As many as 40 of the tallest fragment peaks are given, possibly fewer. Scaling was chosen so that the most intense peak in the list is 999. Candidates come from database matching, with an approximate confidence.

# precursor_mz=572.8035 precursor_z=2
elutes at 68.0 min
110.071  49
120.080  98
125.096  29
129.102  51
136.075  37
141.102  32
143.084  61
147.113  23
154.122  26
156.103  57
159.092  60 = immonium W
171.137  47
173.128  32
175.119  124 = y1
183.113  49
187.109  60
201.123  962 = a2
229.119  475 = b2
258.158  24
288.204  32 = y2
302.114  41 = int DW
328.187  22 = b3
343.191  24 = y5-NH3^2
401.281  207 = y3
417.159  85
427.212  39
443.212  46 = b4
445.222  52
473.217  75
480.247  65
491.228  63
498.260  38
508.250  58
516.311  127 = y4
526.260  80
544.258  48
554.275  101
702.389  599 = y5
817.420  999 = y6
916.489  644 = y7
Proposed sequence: DLVDWDLLR - very high
Explained intensity: 76% | Cleavages seen: 7 of 8 | Residues the ladder does not order: D1-L2

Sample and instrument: The enzyme used for digestion was trypsin.